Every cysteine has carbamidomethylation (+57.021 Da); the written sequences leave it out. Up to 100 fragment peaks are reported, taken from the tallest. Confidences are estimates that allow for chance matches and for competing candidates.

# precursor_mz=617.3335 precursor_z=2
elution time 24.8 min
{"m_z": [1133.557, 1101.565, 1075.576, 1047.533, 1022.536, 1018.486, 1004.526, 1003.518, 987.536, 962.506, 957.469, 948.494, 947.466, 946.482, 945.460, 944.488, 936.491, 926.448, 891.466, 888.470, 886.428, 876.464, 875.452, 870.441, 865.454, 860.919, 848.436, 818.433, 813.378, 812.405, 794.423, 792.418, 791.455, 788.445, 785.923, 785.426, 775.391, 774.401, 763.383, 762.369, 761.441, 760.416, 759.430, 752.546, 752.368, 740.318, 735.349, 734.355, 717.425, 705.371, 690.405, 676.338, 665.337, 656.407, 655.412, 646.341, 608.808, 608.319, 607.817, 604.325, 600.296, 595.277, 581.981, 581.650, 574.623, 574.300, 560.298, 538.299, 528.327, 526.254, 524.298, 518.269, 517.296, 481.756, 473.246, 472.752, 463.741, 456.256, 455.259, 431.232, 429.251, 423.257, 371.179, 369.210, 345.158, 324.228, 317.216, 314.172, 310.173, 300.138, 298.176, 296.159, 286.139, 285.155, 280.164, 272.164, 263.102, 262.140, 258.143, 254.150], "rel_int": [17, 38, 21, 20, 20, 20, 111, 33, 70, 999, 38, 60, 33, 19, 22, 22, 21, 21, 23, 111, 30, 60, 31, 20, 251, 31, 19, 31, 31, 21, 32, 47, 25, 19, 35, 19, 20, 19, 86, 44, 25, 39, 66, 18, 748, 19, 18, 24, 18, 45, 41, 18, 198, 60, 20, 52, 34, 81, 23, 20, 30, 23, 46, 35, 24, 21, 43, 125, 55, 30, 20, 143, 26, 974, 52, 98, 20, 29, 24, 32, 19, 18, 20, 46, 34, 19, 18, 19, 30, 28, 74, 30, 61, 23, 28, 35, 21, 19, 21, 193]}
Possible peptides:
* ASLPLSFSQQR [almost certain]
Modifications: none
Calculated monoisotopic mass: 1232.6513 Da
Precursor mass error: +0.9 ppm
Matched intensity: 61%
Cleavages seen: 7 of 10
From protein: Non-ribosomal peptide synthetase/polyketide synthase (MXAN_3779, Q1D5W2)
Precursor neutral mass: 1232.652 Da
Order taken from the database: A1-S2, Q9-R11
What each peak is:
* 431.232 = y3 +QQR
* 518.269 = y4 +S
* 665.337 = y5 +F
* 752.368 = y6 +S
* 865.454 = y7 +L
* 962.506 = y8 +P
* 481.756 = y8^2
* 538.299 = y9^2 +L
* 272.164 = b3 +ASL
* 369.210 = b4 +P
* 734.355 = y6-H2O
* 735.349 = y6-NH3
* 944.488 = y8-H2O
* 472.752 = y8-H2O^2
* 473.246 = y8-NH3^2
* 254.150 = b3-H2O
* 785.426 = b8-H2O
* 280.164 = internal SLP-H2O
* 298.176 = internal SLP
* 324.228 = internal LPL

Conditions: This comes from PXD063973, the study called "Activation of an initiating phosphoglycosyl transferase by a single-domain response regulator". The sample was prepared from Myxococcus xanthus DK 1622. Conditions of this sample: strain: DK1622 background; material: cells. Proteolytic enzyme: trypsin. Instrument used: Orbitrap Exploris 480. Fragmentation used: HCD.